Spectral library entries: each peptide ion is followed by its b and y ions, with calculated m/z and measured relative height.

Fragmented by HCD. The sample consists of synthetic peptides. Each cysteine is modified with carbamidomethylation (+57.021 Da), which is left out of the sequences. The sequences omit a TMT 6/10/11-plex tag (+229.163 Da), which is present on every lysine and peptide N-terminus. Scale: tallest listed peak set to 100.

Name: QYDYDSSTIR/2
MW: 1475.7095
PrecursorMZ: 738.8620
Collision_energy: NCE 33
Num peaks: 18
175.119 46 y1
288.203 5 y2
358.229 36 b1
389.251 2 y3
476.283 2 y4
521.292 10 b2
563.315 100 y5
636.319 68 b3
678.342 5 y6
799.382 9 b4
841.405 55 y7
914.409 77 b5
956.432 15 y8
1001.441 14 b6
1088.473 11 b7
1119.495 36 y9
1189.521 17 b8
1302.605 10 b9

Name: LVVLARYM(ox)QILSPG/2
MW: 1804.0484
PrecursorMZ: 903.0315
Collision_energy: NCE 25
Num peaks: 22
173.092 25 y2
260.124 16 y3
343.254 10 b1
373.208 2 y4
442.323 9 b2
486.292 1 y5
541.391 5 b3
596.360 2 b8++
654.475 3 b4
660.389 4 b9++
716.931 17 b10++
725.512 2 b5
773.473 43 b11++
816.989 100 b12++
865.515 5 b13++
881.613 1 b6
1264.672 1 y11
1363.740 2 y12
1432.855 1 b10
1462.809 2 y13
1545.939 3 b11
1632.971 3 b12

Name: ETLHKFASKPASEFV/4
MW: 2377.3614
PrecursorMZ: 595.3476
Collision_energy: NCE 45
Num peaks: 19
118.086 39 y1
265.155 36 y2
355.705 31 b4++
356.559 51 b5+++
359.213 35 b1
405.581 24 b6+++
429.260 14 b7+++
458.271 12 b8+++
460.260 64 b2
534.334 41 b5++
573.345 100 b3
577.357 45 b9+++
607.869 17 b6++
633.387 20 b11+++
643.387 24 b7++
662.398 15 b12+++
686.903 14 b8++
705.412 12 b13+++
710.403 18 b4

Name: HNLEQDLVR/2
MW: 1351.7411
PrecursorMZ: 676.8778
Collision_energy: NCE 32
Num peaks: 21
175.119 89 y1
274.187 8 y2
362.203 5 b4++
367.229 40 b1
387.271 100 y3
426.232 8 b5++
481.272 21 b2
483.746 92 b6++
502.298 5 y4
540.288 16 b7++
589.822 4 b8++
594.356 17 b3
630.357 27 y5
723.399 28 b4
759.400 11 y6
851.457 11 b5
872.484 19 y7
966.484 86 b6
986.527 63 y8
1079.568 25 b7
1178.637 34 b8

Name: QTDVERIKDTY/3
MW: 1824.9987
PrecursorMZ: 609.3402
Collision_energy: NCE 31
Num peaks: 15
182.081 4 y1
283.129 2 y2
358.229 5 b1
459.276 4 b2
479.761 5 b6++
512.803 16 y6++
574.303 67 b3
626.859 100 y8++
673.372 14 b4
684.372 5 y9++
734.896 14 y10++
755.414 12 y4
802.414 12 b5
868.498 9 y5
1367.737 2 y9

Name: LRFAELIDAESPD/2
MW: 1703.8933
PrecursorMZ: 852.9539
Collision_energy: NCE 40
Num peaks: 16
134.045 2 y1
231.098 100 y2
318.130 13 y3
343.254 7 b1
480.297 14 b6++
499.355 5 b2
536.839 9 b7++
594.353 75 b8++
629.871 13 b9++
694.393 6 b10++
846.503 19 b5
959.588 12 b6
1072.672 3 b7
1187.699 25 b8
1258.736 3 b9
1387.778 5 b10

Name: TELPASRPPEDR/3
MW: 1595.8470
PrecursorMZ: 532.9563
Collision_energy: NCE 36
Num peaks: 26
175.119 100 y1
258.624 2 y4++
290.146 69 y2
307.151 23 y5++
331.218 9 b1
385.201 2 y6++
419.188 1 y3
428.717 3 y7++
460.260 59 b2
492.787 55 b7++
512.762 12 y9++
516.241 14 y4
541.314 1 b8++
569.304 30 y10++
573.345 76 b3
589.840 1 b9++
613.294 83 y5
633.826 8 y11++
654.361 58 b10++
670.397 3 b4
711.875 89 b11++
741.434 18 b5
828.466 9 b6
984.568 2 b7
1024.517 2 y9
1266.644 5 y11

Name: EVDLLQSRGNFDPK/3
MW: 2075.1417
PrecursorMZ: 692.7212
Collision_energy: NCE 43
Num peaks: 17
237.168 2 y2++
359.213 26 b1
376.276 17 y1
458.281 9 b2
473.328 100 y2
573.308 54 b3
575.314 1 y8++
585.838 1 b8++
588.355 2 y3
671.370 1 b10++
686.392 26 b4
744.904 1 b11++
752.428 2 y11++
799.476 12 b5
802.418 15 b12++
906.488 2 y6
927.535 4 b6

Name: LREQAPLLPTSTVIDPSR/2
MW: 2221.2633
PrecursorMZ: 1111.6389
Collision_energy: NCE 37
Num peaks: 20
175.119 13 y1
343.254 2 b1
359.204 100 y3
474.231 1 y4
499.355 3 b2
628.398 2 b3
674.911 1 b10++
718.427 1 b11++
756.457 2 b4
768.951 2 b12++
818.485 1 b13++
827.494 3 b5
932.541 4 b15++
1037.630 3 b7
1072.563 4 y10
1150.715 7 b8
1185.647 1 y11
1395.784 4 y13
1466.821 1 y14
1864.074 16 b15